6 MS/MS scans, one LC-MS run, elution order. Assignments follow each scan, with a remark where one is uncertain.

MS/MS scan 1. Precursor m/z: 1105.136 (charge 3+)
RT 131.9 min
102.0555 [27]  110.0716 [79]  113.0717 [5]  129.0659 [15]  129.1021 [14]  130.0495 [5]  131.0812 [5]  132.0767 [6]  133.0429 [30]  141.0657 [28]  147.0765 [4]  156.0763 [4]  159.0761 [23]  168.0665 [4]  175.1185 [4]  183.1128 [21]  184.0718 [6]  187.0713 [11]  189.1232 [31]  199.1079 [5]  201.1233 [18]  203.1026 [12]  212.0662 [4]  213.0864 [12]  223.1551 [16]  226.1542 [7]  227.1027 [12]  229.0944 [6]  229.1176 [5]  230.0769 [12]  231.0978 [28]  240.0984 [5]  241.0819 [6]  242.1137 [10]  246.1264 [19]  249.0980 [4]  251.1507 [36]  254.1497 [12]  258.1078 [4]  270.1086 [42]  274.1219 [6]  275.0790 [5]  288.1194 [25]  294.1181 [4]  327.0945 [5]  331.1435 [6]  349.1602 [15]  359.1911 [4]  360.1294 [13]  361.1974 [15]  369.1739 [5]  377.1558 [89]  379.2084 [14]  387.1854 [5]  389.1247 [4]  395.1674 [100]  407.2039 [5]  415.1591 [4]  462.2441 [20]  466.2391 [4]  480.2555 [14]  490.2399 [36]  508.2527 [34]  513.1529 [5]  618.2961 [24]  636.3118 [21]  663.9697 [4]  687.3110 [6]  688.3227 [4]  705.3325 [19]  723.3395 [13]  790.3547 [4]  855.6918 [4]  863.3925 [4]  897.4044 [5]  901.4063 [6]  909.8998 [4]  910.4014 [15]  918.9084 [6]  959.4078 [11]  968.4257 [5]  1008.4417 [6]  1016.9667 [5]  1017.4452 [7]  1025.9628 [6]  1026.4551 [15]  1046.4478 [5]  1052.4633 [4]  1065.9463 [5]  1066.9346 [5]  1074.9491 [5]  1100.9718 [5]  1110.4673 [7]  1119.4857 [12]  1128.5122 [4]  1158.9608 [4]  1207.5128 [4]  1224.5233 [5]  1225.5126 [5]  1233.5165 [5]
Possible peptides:
- EQHLQSPKEC(cam)RTS(ph)ASDVDADNNC(cam)LGTEVA with an M+2 precursor (very low, 30%)
- EQHLQSPKEC(cam)RTSAS(ph)DVDADNNC(cam)LGTEVA with an M+2 precursor (very low, 30%)
- EQHLQS(ph)PKEC(cam)RTSASDVDADNNC(cam)LGTEVA with an M+2 precursor (very low, 15%)
- EQHLQSPKEC(cam)RT(ph)SASDVDADNNC(cam)LGTEVA with an M+2 precursor (very low, 10%)
Marked peaks, taking the likeliest candidate: [(102.0555, "a1+"), (110.0716, "immonium H"), (131.0812, "internal-AS-CO"), (133.0429, "immonium C(cam)"), (141.0657, "internal-AS-H2O"), (159.0761, "internal-AS"), (187.0713, "internal-DA"), (189.1232, "y2+"), (201.1233, "internal-EV-CO"), (203.1026, "internal-TE-CO"), (213.0864, "internal-TE-H2O"), (223.1551, "internal-HL-CO"), (226.1542, "internal-PK"), (229.0944, "internal-NN"), (229.1176, "internal-EV"), (230.0769, "internal-DN"), (231.0978, "internal-TE"), (240.0984, "b2-H2O+"), (241.0819, "b2-NH3+"), (246.1264, "internal-C(cam)L-CO"), (251.1507, "internal-HL"), (258.1078, "b2+"), (270.1086, "internal-GTE-H2O"), (274.1219, "internal-C(cam)L"), (275.0790, "internal-NC(cam)"), (288.1194, "internal-GTE"), (331.1435, "internal-C(cam)LG"), (377.1558, "b3-H2O+"), (379.2084, "internal-QHL"), (387.1854, "internal-GTEV"), (389.1247, "internal-NNC(cam)"), (395.1674, "b3+"), (415.1591, "internal-ADNN"), (466.2391, "b8-NH3++"), (480.2555, "a4+"), (490.2399, "b4-H2O+"), (508.2527, "b4+"), (618.2961, "b5-H2O+"), (636.3118, "b5+"), (688.3227, "b11-H2O++"), (705.3325, "b6-H2O+"), (723.3395, "b6+"), (863.3925, "y8+"), (910.4014, "b15++"), (918.9084, "b16-H3PO4++"), (959.4078, "y9-H2O+"), (1008.4417, "b17-H2O++"), (1017.4452, "b17++"), (1025.9628, "b18-H3PO4++"), (1065.9463, "b18-H2O++"), (1074.9491, "b18++"), (1110.4673, "b19++"), (1158.9608, "b20-H2O++")]

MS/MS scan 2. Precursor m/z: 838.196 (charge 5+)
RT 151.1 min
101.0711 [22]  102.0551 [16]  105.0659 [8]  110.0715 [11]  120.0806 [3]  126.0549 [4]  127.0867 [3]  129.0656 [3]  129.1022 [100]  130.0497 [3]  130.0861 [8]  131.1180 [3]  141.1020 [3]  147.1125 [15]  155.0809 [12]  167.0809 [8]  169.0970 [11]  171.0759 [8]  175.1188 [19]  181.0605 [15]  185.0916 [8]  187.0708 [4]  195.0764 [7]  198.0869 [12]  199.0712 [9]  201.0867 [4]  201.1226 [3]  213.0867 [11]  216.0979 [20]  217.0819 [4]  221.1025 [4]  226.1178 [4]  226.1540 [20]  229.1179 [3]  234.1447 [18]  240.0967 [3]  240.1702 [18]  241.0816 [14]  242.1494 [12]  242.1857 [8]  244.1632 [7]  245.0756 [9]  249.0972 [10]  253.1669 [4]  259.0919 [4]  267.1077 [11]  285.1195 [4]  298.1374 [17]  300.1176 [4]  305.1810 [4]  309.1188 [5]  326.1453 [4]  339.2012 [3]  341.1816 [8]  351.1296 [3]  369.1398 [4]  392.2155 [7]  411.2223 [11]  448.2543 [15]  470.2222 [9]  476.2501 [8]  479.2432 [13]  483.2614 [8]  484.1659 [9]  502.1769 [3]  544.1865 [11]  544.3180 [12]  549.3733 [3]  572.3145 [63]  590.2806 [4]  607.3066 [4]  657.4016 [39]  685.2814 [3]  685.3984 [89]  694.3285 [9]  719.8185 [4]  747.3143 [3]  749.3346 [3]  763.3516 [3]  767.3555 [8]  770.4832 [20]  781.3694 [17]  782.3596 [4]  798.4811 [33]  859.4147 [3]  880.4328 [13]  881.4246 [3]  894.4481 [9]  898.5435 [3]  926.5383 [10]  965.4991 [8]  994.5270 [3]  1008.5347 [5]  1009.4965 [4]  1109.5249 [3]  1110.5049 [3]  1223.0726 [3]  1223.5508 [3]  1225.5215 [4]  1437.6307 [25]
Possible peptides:
- LRSGSALLQSQSS(ph)TEDPKDEPAELKPDSEDLSSQSSASK with an M+2 precursor (very low, 30%)
- LRSGSALLQSQS(ph)STEDPKDEPAELKPDSEDLSSQSSASK with an M+2 precursor (very low, 25%)
- LRSGSALLQS(ph)QSSTEDPKDEPAELKPDSEDLSSQSSASK with an M+2 precursor (very low, 20%)
- LRSGSALLQSQSST(ph)EDPKDEPAELKPDSEDLSSQSSASK with an M+2 precursor (very low, 15%)
Protein match: E3 ubiquitin-protein ligase BRE1A (RNF20, Q5VTR2)
Residues: 513-551
Marked peaks, taking the likeliest candidate: [(101.0711, "immonium Q"), (102.0551, "immonium E"), (127.0867, "b2-NH3++"), (129.1022, "y1-H2O+"), (130.0861, "y1-NH3+"), (147.1125, "y1+"), (198.0869, "internal-GSA-H2O"), (216.0979, "internal-GSA"), (234.1447, "y2+"), (253.1669, "b2-NH3+"), (298.1374, "internal-EPA"), (300.1176, "internal-PDS"), (305.1810, "y3+"), (341.1816, "internal-DPK"), (392.2155, "y4+"), (411.2223, "internal-PAEL"), (470.2222, "internal-EDPK"), (479.2432, "y5+"), (483.2614, "b5-H2O+"), (544.1865, "internal-PDSED"), (544.3180, "a6+"), (572.3145, "b6+"), (590.2806, "y6-NH3+"), (607.3066, "y6+"), (657.4016, "a7+"), (685.3984, "b7+"), (694.3285, "y7+"), (763.3516, "y8-H2O+"), (770.4832, "a8+"), (781.3694, "y8+"), (798.4811, "b8+"), (894.4481, "y9+"), (898.5435, "a9+"), (926.5383, "b9+"), (1009.4965, "y10+"), (1110.5049, "y21++"), (1223.0726, "y23++"), (1437.6307, "y14+")]

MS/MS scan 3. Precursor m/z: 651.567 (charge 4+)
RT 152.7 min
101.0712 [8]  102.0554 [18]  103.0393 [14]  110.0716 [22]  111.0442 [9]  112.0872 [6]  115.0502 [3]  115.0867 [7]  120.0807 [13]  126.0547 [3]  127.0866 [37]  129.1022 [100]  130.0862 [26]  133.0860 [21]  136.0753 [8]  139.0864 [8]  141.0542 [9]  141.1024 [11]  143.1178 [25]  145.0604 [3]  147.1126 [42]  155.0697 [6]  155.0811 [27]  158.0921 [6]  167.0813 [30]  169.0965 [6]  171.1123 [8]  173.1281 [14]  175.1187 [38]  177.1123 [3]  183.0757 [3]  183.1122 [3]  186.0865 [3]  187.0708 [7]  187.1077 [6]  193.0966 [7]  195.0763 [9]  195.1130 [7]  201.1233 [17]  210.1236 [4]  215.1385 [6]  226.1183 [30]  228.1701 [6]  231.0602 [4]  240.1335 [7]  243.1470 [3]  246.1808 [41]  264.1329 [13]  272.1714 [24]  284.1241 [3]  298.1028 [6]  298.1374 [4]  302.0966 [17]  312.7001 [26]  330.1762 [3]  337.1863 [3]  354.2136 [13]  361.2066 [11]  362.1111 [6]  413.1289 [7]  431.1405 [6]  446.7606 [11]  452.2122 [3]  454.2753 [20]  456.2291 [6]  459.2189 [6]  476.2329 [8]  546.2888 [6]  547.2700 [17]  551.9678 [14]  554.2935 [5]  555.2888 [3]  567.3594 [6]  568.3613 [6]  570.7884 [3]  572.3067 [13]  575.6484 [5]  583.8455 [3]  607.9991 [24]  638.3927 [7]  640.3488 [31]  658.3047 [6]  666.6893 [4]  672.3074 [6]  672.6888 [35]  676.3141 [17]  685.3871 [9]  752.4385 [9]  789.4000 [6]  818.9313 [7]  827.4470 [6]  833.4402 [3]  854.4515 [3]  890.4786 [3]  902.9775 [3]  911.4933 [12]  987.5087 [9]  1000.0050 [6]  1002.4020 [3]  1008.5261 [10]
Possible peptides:
- LSNKELKPQKS(ph)VVS(ph)DLEADDVK with an M+1 precursor (high, 99%)
PTMs: phosphorylation on S11 and phosphorylation on S14
Intensity explained: 36%
Protein match: DNA topoisomerase 2-alpha (TOP2A, P11388)
Residues: 1364-1385
Stretches of unproven order: L1-S2, N3-E5, K7-K10, S11-D15
Marked peaks: [(101.0712, "immonium Q"), (102.0554, "immonium E"), (129.1022, "y1-H2O+"), (130.0862, "y1-NH3+"), (147.1126, "y1+"), (173.1281, "a2+"), (183.1122, "b2-H2O+"), (201.1233, "b2+"), (228.1701, "y2-H2O+"), (246.1808, "y2+"), (298.1374, "b3-NH3+"), (302.0966, "internal-ADD"), (330.1762, "internal-SNK"), (354.2136, "internal-KPQ"), (361.2066, "y3+"), (431.1405, "internal-EADD"), (446.7606, "b8-H2O++"), (459.2189, "internal-SNKE"), (476.2329, "y4+"), (547.2700, "y5+"), (554.2935, "b5-H2O+"), (572.3067, "b5+"), (583.8455, "b10++"), (658.3047, "y6-H2O+"), (676.3141, "y6+"), (685.3871, "b6+"), (789.4000, "y7+")]

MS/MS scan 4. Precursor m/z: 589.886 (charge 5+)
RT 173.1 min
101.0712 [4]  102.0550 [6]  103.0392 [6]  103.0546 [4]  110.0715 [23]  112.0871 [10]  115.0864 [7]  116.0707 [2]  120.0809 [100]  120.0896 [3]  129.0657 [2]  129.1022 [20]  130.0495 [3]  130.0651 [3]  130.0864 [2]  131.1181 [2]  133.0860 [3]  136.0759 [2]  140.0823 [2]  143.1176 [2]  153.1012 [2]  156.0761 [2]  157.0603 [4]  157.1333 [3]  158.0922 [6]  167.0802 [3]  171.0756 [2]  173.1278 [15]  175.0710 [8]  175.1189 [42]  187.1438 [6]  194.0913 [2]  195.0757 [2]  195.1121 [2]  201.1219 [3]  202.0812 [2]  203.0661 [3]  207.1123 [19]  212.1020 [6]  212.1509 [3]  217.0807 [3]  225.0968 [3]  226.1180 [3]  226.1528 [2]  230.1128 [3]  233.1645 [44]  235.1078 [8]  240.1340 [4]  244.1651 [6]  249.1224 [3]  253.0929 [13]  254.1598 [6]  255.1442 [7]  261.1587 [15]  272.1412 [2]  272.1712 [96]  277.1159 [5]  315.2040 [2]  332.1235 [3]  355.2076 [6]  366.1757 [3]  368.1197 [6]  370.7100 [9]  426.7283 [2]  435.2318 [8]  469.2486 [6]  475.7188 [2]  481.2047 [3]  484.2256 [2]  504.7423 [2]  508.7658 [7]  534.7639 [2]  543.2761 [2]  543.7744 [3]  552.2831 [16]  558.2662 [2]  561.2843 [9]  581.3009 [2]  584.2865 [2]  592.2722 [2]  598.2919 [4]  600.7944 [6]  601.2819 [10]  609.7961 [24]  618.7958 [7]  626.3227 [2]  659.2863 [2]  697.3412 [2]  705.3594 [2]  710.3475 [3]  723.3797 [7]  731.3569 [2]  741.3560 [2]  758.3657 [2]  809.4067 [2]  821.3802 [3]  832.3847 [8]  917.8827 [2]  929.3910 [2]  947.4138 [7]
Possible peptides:
- LFLDHDKTLQTDSIDSFETQRT(ph)PR with an M+2 precursor (medium, 75%)
Marked peaks: [(101.0712, "immonium Q"), (102.0550, "immonium E"), (110.0715, "immonium H"), (112.0871, "immonium R-NH3"), (120.0809, "immonium F"), (158.0922, "y1-NH3+"), (173.1278, "internal-SI-CO"), (175.0710, "internal-DS-CO"), (175.1189, "y1+"), (201.1219, "internal-SI"), (203.0661, "internal-DS"), (207.1123, "internal-SF-CO"), (212.1020, "internal-QT-H2O"), (217.0807, "internal-TD"), (225.0968, "internal-DH-CO"), (230.1128, "internal-QT"), (233.1645, "a2+"), (235.1078, "internal-SF"), (249.1224, "internal-FE-CO"), (253.0929, "internal-DH"), (254.1598, "y2-H2O+"), (255.1442, "y2-NH3+"), (261.1587, "b2+"), (272.1712, "y2+"), (277.1159, "internal-FE"), (355.2076, "y3-H3PO4+"), (366.1757, "internal-LDH"), (368.1197, "internal-DHD"), (370.7100, "y6-H3PO4++"), (435.2318, "b7++"), (481.2047, "internal-LDHD"), (484.2256, "y7++"), (508.7658, "y8-H3PO4++"), (543.2761, "b14+++"), (552.2831, "y9-H3PO4++"), (592.2722, "y9-H2O++"), (601.2819, "y9++"), (609.7961, "y10-H3PO4++"), (626.3227, "b5+"), (705.3594, "b12-H2O++"), (741.3560, "b6+"), (821.3802, "y6-NH3+")]

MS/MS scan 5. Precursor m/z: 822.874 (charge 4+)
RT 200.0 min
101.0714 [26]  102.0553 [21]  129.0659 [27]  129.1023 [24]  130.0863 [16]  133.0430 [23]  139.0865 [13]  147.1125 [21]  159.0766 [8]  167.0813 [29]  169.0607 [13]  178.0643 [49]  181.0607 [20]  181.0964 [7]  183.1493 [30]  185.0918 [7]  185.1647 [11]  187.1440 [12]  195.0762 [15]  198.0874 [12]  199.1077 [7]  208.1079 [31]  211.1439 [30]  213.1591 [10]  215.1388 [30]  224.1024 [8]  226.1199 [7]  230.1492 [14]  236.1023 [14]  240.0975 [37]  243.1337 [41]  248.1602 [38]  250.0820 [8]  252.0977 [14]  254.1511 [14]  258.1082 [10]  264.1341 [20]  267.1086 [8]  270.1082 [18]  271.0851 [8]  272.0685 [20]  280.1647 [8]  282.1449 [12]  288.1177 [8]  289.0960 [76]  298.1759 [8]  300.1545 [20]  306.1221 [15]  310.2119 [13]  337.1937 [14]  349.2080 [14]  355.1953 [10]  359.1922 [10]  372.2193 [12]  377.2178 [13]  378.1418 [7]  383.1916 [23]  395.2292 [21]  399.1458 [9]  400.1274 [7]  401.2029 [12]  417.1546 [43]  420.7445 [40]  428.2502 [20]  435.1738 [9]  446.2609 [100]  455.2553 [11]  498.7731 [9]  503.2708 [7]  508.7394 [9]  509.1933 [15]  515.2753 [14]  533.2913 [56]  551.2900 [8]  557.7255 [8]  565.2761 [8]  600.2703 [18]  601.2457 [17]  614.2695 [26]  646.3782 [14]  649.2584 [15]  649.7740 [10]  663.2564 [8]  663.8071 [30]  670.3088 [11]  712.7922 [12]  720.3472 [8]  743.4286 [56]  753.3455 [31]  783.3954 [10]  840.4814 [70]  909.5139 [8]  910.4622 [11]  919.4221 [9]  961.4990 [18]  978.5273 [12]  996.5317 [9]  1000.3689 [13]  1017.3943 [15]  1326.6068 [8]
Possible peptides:
- C(cam)QQPRT(ph)PS(ph)PLVLEGTIEQSS(ph)PPLSPTTK (fairly high, 95%)
PTMs: carbamidomethylation on C1, phosphorylation on T6, phosphorylation on S8 and phosphorylation on S20
Intensity explained: 71%
Protein match: Lymphocyte-specific protein 1 (LSP1, P33241)
Residues: 170-197
Stretches of unproven order: C1-Q2, P4-R5, T6-L10, L12-S20
Marked peaks: [(101.0714, "immonium Q"), (102.0553, "immonium E"), (129.1023, "y1-H2O+"), (130.0863, "y1-NH3+"), (133.0430, "a1+"), (147.1125, "y1+"), (159.0766, "internal-GT"), (167.0813, "internal-SP-H2O"), (181.0964, "internal-PT-H2O"), (183.1493, "internal-PL-CO"), (185.0918, "internal-SP"), (185.1647, "internal-LV-CO"), (187.1440, "internal-TI-CO"), (199.1077, "internal-PT"), (211.1439, "internal-PL"), (213.1591, "internal-LV"), (215.1388, "internal-TI"), (226.1199, "internal-QP"), (230.1492, "y2-H2O+"), (240.0975, "internal-EQ-H2O"), (243.1337, "internal-LE"), (248.1602, "y2+"), (258.1082, "internal-EQ"), (270.1082, "internal-EGT-H2O"), (271.0851, "b2-H2O+"), (272.0685, "b2-NH3+"), (280.1647, "internal-PLS-H2O"), (282.1449, "internal-LEG-H2O"), (288.1177, "internal-EGT"), (289.0960, "b2+"), (298.1759, "internal-PLS"), (300.1545, "internal-LEG"), (310.2119, "internal-PLV"), (349.2080, "y3+"), (372.2193, "y7++"), (378.1418, "internal-S(ph)PL"), (395.2292, "internal-PPLS"), (399.1458, "b3-H2O+"), (400.1274, "b3-NH3+"), (401.2029, "internal-LEGT"), (417.1546, "b3+"), (420.7445, "y8++"), (428.2502, "y4-H2O+"), (435.1738, "internal-PRT(ph)"), (446.2609, "y4+"), (455.2553, "y9-H3PO4++"), (498.7731, "y10-H3PO4++"), (533.2913, "y5+"), (557.7255, "b9-H3PO4++"), (614.2695, "b10-H3PO4++"), (646.3782, "y6+"), (663.2564, "b10++"), (663.8071, "b11-H3PO4++"), (670.3088, "b5+"), (712.7922, "b11++"), (720.3472, "b12-H3PO4++"), (743.4286, "y7+"), (753.3455, "b6-H3PO4+"), (840.4814, "y8+"), (996.5317, "y10-H3PO4+"), (1017.3943, "b8-H3PO4+"), (1326.6068, "b11-H3PO4+")]

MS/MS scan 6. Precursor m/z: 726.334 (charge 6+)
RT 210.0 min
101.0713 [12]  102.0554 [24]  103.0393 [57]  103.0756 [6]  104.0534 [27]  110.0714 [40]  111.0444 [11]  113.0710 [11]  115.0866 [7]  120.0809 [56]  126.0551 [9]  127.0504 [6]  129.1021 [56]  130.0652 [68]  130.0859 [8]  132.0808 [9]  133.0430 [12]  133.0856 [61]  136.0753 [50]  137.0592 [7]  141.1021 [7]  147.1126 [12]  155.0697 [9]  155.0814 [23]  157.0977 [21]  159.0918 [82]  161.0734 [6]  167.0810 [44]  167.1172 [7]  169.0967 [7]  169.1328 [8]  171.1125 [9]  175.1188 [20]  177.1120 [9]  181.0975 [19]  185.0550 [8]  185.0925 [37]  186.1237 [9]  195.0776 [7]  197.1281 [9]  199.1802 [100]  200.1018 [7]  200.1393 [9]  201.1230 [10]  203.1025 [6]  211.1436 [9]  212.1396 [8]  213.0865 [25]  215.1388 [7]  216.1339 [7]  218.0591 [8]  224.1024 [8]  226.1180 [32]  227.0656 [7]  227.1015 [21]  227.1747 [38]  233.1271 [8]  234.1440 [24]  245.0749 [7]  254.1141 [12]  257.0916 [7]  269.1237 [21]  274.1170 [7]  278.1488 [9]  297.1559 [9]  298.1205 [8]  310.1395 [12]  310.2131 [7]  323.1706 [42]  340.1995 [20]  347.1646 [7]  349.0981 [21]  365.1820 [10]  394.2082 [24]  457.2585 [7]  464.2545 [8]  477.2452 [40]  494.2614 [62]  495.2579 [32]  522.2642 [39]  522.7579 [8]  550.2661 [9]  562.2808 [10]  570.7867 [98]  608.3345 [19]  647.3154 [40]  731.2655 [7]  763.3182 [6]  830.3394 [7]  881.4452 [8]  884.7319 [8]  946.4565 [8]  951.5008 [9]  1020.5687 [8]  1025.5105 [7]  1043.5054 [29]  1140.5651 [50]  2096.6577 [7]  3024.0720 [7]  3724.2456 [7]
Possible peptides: unidentified

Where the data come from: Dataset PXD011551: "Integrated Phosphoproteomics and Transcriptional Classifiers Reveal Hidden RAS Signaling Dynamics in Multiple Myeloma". The sample was obtained from Homo sapiens. Cells lysed in guanidine HCl, trypsin digested, desalted on C18, phosphopeptides enriched by Fe3+-IMAC; nanoLC 3.5 h gradient on C18, Q Exactive Plus, data-dependent HCD, label-free. Cleaved with trypsin. The instrument was Q Exactive Plus, and the fragmentation method was HCD.